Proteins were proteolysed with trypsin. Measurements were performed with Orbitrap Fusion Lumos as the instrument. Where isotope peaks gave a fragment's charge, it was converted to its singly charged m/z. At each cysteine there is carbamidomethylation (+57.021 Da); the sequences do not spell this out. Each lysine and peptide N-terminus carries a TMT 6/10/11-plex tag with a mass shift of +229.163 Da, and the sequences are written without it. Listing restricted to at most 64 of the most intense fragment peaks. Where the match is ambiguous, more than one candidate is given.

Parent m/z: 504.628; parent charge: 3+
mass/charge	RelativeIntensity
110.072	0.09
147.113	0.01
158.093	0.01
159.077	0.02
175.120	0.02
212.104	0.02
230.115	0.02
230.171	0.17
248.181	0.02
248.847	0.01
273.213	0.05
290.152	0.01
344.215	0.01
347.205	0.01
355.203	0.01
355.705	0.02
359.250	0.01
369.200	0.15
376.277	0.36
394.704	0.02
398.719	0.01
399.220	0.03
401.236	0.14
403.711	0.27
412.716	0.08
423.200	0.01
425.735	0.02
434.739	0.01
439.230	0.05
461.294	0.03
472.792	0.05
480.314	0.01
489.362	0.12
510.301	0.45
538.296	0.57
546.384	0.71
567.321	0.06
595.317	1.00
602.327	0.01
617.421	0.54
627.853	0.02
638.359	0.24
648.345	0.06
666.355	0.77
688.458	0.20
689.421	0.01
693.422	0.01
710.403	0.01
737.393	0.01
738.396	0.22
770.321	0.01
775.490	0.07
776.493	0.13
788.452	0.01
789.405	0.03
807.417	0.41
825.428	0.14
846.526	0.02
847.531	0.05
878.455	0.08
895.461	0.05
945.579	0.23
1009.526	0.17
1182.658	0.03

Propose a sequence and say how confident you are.
* NGHGAASAAGLK - almost certain, 99%

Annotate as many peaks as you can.
110.07 is immonium H | 159.08 is internal AS | 212.10 is internal AAS-H2O | 230.12 is internal AAS | 230.17 is intact tag | 344.22 is b1 | 359.25 is y1-NH3 | 369.20 is b6²⁺ | 376.28 is y1 | 401.24 is b2 | 403.71 is b7-H2O²⁺ | 412.72 is b7²⁺ | 439.23 is b8-H2O²⁺ | 489.36 is y2 | 510.30 is a3 | 538.30 is b3 | 546.38 is y3 | 567.32 is a4 | 595.32 is b4 | 617.42 is y4 | 638.36 is a5 | 648.35 is b5-H2O | 666.36 is b5 | 688.46 is y5 | 737.39 is b6 | 775.49 is y6 | 846.53 is y7 | 895.46 is b8

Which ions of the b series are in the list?
b1, b2, b3, b4, b5, b6, b7 and b8.

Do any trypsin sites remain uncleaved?
Missed sites: 0.

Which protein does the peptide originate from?
Ethanolamine-phosphate cytidylyltransferase (Pcyt2, Q922E4), residues 4 to 15 (shared; other genes: 1).

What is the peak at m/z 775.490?
m/z 775.490 corresponds to y6, i.e. the last 6 residues (SAAGLK), charge 1+.